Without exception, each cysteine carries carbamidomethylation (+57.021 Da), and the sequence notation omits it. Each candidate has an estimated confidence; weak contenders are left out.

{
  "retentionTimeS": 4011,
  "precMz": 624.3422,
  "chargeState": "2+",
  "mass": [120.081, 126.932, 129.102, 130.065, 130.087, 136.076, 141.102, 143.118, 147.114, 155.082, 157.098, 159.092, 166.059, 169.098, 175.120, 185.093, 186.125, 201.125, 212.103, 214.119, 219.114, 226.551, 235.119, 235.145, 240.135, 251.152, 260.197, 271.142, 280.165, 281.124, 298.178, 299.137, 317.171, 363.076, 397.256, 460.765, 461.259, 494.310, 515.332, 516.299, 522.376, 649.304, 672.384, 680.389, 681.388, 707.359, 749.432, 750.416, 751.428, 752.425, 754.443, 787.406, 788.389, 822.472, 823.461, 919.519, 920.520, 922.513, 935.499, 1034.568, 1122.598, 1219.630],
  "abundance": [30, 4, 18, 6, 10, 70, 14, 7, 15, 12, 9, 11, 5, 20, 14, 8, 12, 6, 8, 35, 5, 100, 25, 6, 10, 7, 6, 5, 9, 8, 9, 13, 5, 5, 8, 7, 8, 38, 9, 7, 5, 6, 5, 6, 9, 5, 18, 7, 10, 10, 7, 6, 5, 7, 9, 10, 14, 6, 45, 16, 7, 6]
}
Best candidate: VNVGEYAGLLGR
Conf.: very likely
Competing matches: -
PTMs: none; Elemental formula: C55H90N16O17; Precursor mass error: +2.3 ppm; Bonds covered: 5 of 11; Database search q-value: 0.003; Measured neutral mass: 1246.670 Da
Explained peaks:
y1: 175.120
y5: 515.332
y7: 749.432
y9: 935.499
y10: 1034.568
b2: 214.119
a2: 186.125
internal NVG: 271.142
imm Y: 136.076

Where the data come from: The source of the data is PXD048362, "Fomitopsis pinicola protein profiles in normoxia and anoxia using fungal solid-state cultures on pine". The origin of the sample is Fomitopsis pinicola. Protein cleavage by trypsin. Instrument for these spectra: Orbitrap Exploris 480.